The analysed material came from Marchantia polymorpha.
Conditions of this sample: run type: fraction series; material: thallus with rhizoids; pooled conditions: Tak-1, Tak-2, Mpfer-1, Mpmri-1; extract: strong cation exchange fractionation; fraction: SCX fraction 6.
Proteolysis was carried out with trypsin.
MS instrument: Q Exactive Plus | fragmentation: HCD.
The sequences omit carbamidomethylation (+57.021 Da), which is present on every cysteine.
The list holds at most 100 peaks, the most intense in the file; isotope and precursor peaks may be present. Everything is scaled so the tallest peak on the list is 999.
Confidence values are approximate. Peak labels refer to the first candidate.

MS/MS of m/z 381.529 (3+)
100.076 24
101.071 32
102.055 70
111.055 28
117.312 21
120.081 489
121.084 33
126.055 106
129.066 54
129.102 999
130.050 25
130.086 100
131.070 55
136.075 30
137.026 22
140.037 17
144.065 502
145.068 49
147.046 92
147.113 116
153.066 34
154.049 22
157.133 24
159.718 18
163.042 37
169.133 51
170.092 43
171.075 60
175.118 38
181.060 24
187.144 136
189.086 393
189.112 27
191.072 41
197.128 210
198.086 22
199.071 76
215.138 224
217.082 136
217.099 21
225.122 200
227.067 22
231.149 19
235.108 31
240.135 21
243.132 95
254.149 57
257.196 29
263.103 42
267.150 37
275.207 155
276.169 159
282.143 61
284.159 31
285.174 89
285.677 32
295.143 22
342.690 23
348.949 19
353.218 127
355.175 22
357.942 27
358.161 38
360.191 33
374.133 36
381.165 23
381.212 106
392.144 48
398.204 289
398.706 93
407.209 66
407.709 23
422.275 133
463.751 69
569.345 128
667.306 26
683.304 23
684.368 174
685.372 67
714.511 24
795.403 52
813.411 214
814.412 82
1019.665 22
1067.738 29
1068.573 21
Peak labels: y1 +K (147.113) | y2 +K (275.207) | y3 +F (422.275) | y4 +F (569.345) | y4++ (285.174) | y5 +D (684.368) | y5++ (342.690) | y6 +E (813.411) | y6++ (407.209) | y7++ +L (463.751) | b2 +DT (217.082) | y1-H2O (129.102) | y1-NH3 (130.086) | y2-H2O (257.196) | y6-H2O (795.403) | y6-H2O++ (398.204) | b2-H2O (199.071) | a2 (189.086) | internal LED (358.161) | internal EDF-H2O (374.133) | internal EDF (392.144) | imm E (102.055) | imm F (120.081) | imm F M+1 (121.084) | y4++ M+1 (285.677) | y6-H2O++ M+1 (398.706) | y6++ M+1 (407.709) | y5 M+1 (685.372) | y6 M+1 (814.412)
Peptide matches:
- DTLEDFFKK (confident)
Residues whose order the peaks leave open: D1-T2